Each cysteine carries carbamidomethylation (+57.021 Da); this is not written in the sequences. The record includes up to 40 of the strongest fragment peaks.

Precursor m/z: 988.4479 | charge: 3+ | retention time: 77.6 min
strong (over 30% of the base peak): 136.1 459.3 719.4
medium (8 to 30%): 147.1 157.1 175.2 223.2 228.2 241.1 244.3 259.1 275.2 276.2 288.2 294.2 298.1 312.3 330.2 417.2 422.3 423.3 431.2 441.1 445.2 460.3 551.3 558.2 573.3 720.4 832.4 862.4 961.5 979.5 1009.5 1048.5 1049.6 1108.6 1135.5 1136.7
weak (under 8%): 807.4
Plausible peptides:
- [+42.0106]-ESAEVFDTKGEESDVYSSEIPAEFQK - highly likely, 90%
PTMs: acetylation on the N-terminus | Formula: C129H191N29O51 | Monoisotopic mass: 2962.3244 Da | Bonds covered: 13 of 25 | Observed mass: 2962.322 Da | Order not fixed by the main ion series: E1-S2, F6-Y16, P21-A22
Assignments: {"immonium Y": 136.1, "y1": 147.1, "b2-H2O": 241.1, "b2": 259.1, "y2": 275.2, "b3": 330.2, "y3": 422.3, "a4": 431.2, "b4-H2O": 441.1, "b4": 459.3, "b4 iso1": 460.3, "y4": 551.3, "b5": 558.2, "y6": 719.4, "y6 iso1": 720.4, "y7": 832.4, "y8": 961.5, "y9": 1048.5, "y9 iso1": 1049.6, "y10": 1135.5}

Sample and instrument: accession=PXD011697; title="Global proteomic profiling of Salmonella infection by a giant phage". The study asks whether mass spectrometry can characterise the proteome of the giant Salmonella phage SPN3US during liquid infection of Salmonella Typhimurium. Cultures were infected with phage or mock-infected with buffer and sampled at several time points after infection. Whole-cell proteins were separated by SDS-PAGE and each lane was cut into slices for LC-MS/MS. Sample details: organism: Salmonella enterica serovar Typhimurium; material: cells; medium: M9CA medium with glucose. Digestion enzyme: trypsin. Mass spectrometer: Orbitrap Fusion Lumos. Fragments were measured at unit resolution, so match them within 0.5 m/z.